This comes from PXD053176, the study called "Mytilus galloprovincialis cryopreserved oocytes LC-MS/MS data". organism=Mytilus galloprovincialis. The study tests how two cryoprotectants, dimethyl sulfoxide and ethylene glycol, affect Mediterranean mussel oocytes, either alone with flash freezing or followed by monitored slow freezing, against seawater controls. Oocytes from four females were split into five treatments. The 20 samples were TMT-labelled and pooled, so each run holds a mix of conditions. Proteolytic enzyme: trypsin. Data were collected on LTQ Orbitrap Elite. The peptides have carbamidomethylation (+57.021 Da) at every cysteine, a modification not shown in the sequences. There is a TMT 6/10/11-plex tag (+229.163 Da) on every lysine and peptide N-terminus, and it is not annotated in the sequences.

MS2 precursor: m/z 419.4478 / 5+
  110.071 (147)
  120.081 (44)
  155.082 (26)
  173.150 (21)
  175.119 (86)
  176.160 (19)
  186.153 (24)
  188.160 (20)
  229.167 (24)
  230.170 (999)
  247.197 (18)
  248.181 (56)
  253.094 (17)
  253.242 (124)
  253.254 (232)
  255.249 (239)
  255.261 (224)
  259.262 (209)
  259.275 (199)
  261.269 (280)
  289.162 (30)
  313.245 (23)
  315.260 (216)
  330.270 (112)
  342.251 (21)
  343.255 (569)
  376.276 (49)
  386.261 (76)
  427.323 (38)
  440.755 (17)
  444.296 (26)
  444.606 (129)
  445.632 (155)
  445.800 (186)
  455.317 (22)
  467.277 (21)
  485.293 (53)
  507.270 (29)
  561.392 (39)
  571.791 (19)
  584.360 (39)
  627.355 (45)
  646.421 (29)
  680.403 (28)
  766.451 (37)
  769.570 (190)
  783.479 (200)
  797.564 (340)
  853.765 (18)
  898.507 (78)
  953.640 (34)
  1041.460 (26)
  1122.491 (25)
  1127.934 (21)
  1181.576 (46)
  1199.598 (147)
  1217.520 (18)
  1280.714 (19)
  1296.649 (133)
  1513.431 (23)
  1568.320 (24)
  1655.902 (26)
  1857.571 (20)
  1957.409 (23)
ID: IPKPGEDDHKNR
Match confidence: high
Monoisotopic mass: 2092.1998 Da
Cleavages seen: 10 of 11
From protein: Reticulocalbin-3 (MGAL_10B092212B, A0A8B6GTW9)
Peptide ends: one end was not made by the enzyme
Explained peaks: y1+ = 175.119 | y2+ = 289.162 | y3+ = 646.421 | y4+ = 783.479 | y5+ = 898.507 | y6++ = 507.270 | y7++ = 571.791 | y8+ = 1199.598 | y9+ = 1296.649 | b1+ = 343.255 | b3+ = 797.564 | y4-NH3+ = 766.451 | y5-H2O++ = 440.755 | a1+ = 315.260 | a3+ = 769.570 | imm. H = 110.071 | cleaved tag = 230.170